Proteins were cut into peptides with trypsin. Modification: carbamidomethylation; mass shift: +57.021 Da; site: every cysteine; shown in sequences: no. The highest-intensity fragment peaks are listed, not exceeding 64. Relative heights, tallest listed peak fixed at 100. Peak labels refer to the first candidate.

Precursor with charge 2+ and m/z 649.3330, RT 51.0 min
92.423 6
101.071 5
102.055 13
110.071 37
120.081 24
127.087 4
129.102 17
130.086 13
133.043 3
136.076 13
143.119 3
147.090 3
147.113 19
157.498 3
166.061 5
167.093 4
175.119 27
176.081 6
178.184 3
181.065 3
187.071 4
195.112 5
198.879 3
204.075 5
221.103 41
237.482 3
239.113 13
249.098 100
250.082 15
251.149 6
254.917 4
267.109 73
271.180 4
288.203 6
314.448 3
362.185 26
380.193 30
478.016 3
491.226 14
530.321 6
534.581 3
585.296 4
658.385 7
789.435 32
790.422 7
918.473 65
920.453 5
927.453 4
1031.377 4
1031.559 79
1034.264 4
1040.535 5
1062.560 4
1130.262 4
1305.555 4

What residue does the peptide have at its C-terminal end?
Residue: arginine (R).

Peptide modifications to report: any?
None to report.

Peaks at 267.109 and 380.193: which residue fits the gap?
The two peaks differ by 113.084; this matches leucine or isoleucine (L/I), residue mass 113.084.

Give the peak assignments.
imm. Q (101.07) | a(1) (102.06) | imm. H (110.07) | y(1) (175.12) | a(2) (239.11) | b(2)-H2O (249.10) | internal-HL (251.15) | b(2) (267.11) | y(2)-NH3 (271.18) | y(2) (288.20) | b(3)-H2O (362.19) | b(3) (380.19) | b(4)-H2O (491.23) | y(5) (658.39) | y(6) (789.44) | y(7) (918.47) | y(8) (1031.56)

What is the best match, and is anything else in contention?
EHLEMQELLR - near certain

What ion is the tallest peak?
m/z: 249.098 | Ion: b(2)-H2O | Description: the first 2 residues (EH), charge 1+ after loss of water

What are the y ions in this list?
y1, y2, y5, y6, y7 and y8.

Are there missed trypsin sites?
No site was missed.

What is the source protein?
SurA protein (EC547_06535, A0AB37UYM9, Helicobacter pylori), residues 268 to 277 (not unique: other genes encoding it, 37).